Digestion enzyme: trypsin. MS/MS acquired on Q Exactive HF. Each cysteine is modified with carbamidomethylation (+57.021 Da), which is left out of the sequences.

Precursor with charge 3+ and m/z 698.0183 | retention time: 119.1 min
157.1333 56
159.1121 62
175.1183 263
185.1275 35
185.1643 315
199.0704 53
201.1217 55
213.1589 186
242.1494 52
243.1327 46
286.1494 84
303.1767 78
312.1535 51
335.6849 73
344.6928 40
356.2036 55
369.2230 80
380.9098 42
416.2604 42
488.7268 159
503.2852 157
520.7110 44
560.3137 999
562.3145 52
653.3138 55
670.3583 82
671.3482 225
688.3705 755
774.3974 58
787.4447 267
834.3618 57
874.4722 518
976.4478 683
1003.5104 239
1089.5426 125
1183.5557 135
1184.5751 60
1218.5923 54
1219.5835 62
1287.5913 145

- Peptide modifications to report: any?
  No reportable modification.

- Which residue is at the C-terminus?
  Arginine, i.e. R.

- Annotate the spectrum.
  y1 (175.1183) | int(SI) (201.1217) | int(IQ) (242.1494) | b5-H2O^2 (243.1327) | y2-NH3 (286.1494) | y2 (303.1767) | y6-H2O^2 (335.6849) | y6^2 (344.6928) | b4 (356.2036) | y3 (416.2604) | b10^2 (488.7268) | y4 (503.2852) | y5 (560.3137) | b13^2 (653.3138) | y6-H2O (670.3583) | y6-NH3 (671.3482) | y6 (688.3705) | b8 (774.3974) | y7 (787.4447) | y8 (874.4722) | b10 (976.4478) | y9 (1003.5104) | b11 (1089.5426) | b13-H2O (1287.5913)

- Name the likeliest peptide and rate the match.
  AAGRFPSSSDLESVQGSIQR
Match confidence: 99%

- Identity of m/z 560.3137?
  That peak, m/z 560.3137, is y5: the last 5 residues (GSIQR), charge 1+.

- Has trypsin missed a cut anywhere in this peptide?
  1 found, after R4.

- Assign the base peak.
  m/z 560.3137 is y5: the last 5 residues (GSIQR), charge 1+.